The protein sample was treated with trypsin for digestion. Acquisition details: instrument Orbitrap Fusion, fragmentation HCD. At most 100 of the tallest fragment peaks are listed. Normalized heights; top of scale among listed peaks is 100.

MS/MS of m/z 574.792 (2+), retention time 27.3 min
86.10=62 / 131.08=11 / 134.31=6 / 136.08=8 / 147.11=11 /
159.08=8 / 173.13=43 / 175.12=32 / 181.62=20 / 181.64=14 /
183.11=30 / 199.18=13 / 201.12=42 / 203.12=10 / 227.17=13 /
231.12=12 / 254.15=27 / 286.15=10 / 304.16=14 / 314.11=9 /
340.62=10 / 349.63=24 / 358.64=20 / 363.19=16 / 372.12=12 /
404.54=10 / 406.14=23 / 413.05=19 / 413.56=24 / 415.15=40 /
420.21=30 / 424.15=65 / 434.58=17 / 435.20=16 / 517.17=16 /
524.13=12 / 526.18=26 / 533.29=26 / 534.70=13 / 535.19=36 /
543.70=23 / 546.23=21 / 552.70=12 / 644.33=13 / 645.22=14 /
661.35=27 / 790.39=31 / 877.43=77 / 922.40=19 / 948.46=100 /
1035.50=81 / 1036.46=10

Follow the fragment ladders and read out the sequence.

The neutral mass of the precursor (m/z 574.792, 2+) is 1147.569 Da.

Stepping through the y ions from the C-terminus, beginning from water plus a proton (19.018):
y1 147.11: +128.09 = K
y3 363.19: +216.08 = possibly C + L/I, or D + T, or E + S
y4 420.21: +57.02 = G
y5 533.29: +113.08 = L/I
y6 661.35: +128.06 = Q
y7 790.39: +129.04 = E
y8 877.43: +87.04 = S
y9 948.46: +71.03 = A
y10 1035.50: +87.04 = S
Last y -> MH+ (whole peptide): 113.08 = L/I

What the steps support is LSASEQLG[216.08 Da]K; they leave the rest open. Mass does not tell L from I, so L stands for either.

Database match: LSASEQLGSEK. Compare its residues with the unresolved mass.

Gap 216.08 -> SE (216.075)
The whole peptide comes to 1147.572 Da, against 1147.569 measured.

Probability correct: 99%
Peak assignments: 86.10 (Imm-L/I), 131.08 (SA-CO internal), 147.11 (y1), 159.08 (SA internal), 173.13 (a2), 183.11 (b2-H2O), 201.12 (b2), 254.15 (b3-H2O), 363.19 (y3), 420.21 (y4), 533.29 (y5), 644.33 (y6-NH3), 661.35 (y6), 790.39 (y7), 877.43 (y8), 948.46 (y9), 1035.50 (y10)